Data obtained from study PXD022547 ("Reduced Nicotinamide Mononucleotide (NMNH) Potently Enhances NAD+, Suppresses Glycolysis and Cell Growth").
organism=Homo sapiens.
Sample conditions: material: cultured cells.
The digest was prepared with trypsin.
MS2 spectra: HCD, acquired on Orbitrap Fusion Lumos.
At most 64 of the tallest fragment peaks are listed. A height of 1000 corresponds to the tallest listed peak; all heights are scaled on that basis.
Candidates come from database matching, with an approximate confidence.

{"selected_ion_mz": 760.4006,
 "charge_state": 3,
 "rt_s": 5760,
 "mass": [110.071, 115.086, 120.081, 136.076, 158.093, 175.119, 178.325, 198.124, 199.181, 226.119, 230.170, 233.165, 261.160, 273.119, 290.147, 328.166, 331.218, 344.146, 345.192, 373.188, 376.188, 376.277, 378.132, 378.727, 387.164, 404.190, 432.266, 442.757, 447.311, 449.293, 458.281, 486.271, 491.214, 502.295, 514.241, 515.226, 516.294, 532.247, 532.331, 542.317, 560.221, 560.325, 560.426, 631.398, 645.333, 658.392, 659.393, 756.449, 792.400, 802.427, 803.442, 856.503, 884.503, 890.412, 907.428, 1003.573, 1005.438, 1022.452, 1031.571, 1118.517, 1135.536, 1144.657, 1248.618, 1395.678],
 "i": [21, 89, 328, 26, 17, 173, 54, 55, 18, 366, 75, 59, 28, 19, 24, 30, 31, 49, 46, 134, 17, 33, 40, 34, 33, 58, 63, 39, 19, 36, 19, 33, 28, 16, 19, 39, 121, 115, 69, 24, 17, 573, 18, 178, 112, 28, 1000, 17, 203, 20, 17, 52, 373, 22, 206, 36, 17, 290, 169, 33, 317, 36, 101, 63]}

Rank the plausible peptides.
* [TMT6plex]-TTQVPQFILDDFIQNDR | firm, 99%

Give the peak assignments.
| m/z | ion |
|---|---|
| 120.08 | imm. F |
| 158.09 | y1-NH3 |
| 175.12 | y1 |
| 198.12 | int(PQ-CO) |
| 226.12 | int(PQ) |
| 230.17 | tag ion |
| 233.17 | int(FI-CO) |
| 261.16 | int(FI) |
| 273.12 | y2-NH3 |
| 290.15 | y2 |
| 331.22 | b1 |
| 344.15 | int(LDD) |
| 373.19 | int(PQF) |
| 376.19 | int(DFI) |
| 378.13 | int(DDF) |
| 387.16 | y3-NH3 |
| 404.19 | y3 |
| 432.27 | b2 |
| 486.27 | int(PQFI) |
| 491.21 | int(LDDF) |
| 514.24 | y4-H2O |
| 515.23 | y4-NH3 |
| 532.25 | y4 |
| 532.33 | a3 |
| 542.32 | b3-H2O |
| 560.33 | b3 |
| 631.40 | a4 |
| 645.33 | y5 |
| 659.39 | b4 |
| 756.45 | b5 |
| 792.40 | y6 |
| 884.50 | b6 |
| 907.43 | y7 |
| 1003.57 | a7 |
| 1022.45 | y8 |
| 1031.57 | b7 |
| 1118.52 | y9-NH3 |
| 1135.54 | y9 |
| 1144.66 | b8 |
| 1248.62 | y10 |
| 1395.68 | y11 |

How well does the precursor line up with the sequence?
We calculate m/z 760.4005, so the error is +0.1 ppm.

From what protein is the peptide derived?
ATP-dependent RNA helicase A (DHX9, Q08211), residues 418 to 434.